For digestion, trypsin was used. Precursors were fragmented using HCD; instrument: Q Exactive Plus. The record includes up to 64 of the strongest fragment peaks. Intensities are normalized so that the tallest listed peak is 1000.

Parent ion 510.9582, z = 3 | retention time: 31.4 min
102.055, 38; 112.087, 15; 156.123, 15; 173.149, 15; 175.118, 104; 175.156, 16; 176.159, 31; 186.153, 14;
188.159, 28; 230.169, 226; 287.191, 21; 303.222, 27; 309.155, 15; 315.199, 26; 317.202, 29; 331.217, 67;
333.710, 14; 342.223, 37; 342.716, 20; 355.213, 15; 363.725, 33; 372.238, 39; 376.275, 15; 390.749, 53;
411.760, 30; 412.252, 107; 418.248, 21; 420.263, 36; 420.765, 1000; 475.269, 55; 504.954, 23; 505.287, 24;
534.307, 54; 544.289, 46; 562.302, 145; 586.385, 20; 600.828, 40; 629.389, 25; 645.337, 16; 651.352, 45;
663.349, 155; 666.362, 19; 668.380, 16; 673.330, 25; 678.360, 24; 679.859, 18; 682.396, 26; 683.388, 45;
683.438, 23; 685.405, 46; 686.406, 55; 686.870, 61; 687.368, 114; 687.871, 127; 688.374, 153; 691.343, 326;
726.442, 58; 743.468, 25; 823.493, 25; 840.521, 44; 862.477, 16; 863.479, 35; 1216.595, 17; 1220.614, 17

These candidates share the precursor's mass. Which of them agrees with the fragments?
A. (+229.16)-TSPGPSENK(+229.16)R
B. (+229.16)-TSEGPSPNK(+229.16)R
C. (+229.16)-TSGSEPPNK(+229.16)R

C. Count of matched b and y ions: 4 for A, 6 for B and 11 for C.

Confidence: 99%
Fragment matches: 102.055: imm E, 112.087: imm R-17, 175.118: y1, 230.169: cleaved tag, 303.222: a1, 309.155: int PPN, 315.199: y3-17^2, 331.217: b1, 363.725: y4-17^2, 372.238: y4^2, 412.252: y5-17^2, 418.248: b2, 420.765: y5^2, 475.269: b3, 504.954: parent-18^3, 505.287: parent-17^3, 534.307: a4, 544.289: b4-18, 562.302: b4, 600.828: y9^2, 629.389: y3-17, 663.349: a5, 673.330: b5-18, 691.343: b5, 726.442: y4-17, 743.468: y4, 823.493: y5-17, 840.521: y5